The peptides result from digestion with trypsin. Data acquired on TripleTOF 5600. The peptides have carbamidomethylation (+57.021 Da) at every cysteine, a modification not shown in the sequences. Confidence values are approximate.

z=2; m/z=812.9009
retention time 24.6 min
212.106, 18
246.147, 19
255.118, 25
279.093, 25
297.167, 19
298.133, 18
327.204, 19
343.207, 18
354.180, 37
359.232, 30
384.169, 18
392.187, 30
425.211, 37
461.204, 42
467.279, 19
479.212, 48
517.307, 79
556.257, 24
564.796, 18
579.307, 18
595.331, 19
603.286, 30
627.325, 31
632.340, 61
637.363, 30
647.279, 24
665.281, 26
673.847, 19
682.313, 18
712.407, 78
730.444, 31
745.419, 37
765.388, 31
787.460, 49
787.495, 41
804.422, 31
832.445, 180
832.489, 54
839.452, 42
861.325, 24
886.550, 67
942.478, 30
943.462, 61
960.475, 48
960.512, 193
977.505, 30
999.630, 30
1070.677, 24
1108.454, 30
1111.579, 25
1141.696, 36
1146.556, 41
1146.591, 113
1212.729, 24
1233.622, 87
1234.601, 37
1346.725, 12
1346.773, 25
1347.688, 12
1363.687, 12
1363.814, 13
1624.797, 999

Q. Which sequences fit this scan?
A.
  YDLSWQSLDSALAR: 99%

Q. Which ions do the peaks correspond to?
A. 246.147: y2, 359.232: y3, 517.307: y5, 632.340: y6, 745.419: y7, 832.445: y8, 960.512: y9, 1146.591: y10, 1233.622: y11, 1346.725: y12, 673.847: y12^2+, 279.093: b2, 392.187: b3, 479.212: b4, 665.281: b5, 1108.454: b9, 942.478: y9-18, 943.462: y9-17, 564.796: y10-18^2+, 461.204: b4-18, 647.279: b5-18, 1624.797: precursor